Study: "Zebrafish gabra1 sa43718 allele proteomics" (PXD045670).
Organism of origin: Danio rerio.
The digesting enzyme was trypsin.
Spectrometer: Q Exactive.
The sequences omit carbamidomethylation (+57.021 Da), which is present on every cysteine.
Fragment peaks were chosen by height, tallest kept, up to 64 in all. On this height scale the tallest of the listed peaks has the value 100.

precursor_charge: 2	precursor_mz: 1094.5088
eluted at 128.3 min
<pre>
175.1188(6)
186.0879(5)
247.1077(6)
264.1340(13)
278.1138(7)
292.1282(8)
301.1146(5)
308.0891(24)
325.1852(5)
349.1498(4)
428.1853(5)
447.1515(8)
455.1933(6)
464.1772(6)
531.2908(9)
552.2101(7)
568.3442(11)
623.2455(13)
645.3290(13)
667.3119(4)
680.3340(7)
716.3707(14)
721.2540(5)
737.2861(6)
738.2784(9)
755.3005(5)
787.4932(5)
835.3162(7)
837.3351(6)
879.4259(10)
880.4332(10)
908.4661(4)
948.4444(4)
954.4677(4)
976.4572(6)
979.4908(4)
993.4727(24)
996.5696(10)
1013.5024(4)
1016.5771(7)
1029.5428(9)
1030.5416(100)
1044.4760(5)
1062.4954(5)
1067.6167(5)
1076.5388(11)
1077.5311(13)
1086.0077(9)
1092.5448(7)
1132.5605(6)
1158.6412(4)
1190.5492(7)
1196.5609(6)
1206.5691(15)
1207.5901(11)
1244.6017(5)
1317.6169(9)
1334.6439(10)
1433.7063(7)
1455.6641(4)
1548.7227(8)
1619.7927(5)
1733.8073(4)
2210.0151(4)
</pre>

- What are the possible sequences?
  {"QYYNADVQNVNYANGQQAK": 0.99}

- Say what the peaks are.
  a2 = 264.1340, b2 = 292.1282, int NAD = 301.1146, int YNA = 349.1498, int NGQQ = 428.1853, b3 = 455.1933, int YNAD = 464.1772, y5 = 531.2908, b4-NH3 = 552.2101, b5-NH3 = 623.2455, y6 = 645.3290, y7 = 716.3707, b6-H2O = 737.2861, b6-NH3 = 738.2784, b6 = 755.3005, b7-NH3 = 837.3351, y8 = 879.4259, y8 13C = 880.4332, y9-NH3 = 976.4572, y9 = 993.4727, parent-NH3 2+ = 1086.0077, y10 = 1092.5448, y11 = 1206.5691, y12-NH3 = 1317.6169, y12 = 1334.6439, y13 = 1433.7063, y14 = 1548.7227, y15 = 1619.7927, y16 = 1733.8073

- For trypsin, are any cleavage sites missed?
  No missed sites.